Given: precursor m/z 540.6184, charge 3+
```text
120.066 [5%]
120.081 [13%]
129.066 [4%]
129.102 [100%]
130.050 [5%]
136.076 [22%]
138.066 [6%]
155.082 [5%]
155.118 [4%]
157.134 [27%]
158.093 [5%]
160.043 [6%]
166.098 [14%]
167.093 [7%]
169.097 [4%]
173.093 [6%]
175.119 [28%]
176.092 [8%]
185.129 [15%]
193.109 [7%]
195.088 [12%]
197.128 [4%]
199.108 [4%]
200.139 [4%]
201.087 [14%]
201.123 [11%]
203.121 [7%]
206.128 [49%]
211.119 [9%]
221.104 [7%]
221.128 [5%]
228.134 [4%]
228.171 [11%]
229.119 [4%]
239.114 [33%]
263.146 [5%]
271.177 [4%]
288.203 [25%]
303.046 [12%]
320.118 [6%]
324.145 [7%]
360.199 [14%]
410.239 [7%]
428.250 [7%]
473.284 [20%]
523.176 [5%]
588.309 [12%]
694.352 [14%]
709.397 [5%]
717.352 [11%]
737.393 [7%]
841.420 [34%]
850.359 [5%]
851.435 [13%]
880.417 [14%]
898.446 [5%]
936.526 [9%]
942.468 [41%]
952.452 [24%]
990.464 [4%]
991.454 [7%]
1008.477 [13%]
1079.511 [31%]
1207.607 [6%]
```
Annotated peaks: 175.119 = y1+; 360.199 = y3+; 473.284 = y4+; 588.309 = y5+; 717.352 = y6+; 880.417 = y7+; 1008.477 = y8+; 1079.511 = y9+; 1207.607 = y10+; 185.129 = b2+; 158.093 = y1-NH3+; 990.464 = y8-H2O+; 991.454 = y8-NH3+; 157.134 = a2+; 428.250 = AEVK internal; 136.076 = Imm-Y
Best hit: IAEVKAQYEDIANR (99%)
Mods: none
Elemental formula: C70H114N20O24
Bond coverage: 10 of 13
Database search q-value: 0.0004
Stretches of unproven order: I1-A2, E3-V4, A12-N13

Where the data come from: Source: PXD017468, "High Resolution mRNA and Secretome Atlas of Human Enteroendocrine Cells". This sample is of Homo sapiens origin. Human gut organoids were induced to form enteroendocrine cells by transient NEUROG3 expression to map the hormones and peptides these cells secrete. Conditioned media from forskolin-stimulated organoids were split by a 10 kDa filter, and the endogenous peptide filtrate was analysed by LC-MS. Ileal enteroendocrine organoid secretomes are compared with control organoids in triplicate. The sample: material: organoid conditioned medium; treatment: forskolin; dose: 10 µM; time: 24 h secretion after 5 days differentiation; extract: 10 kDa filtrate, endogenous peptides. Protease: trypsin. Setup: Q Exactive HF, HCD.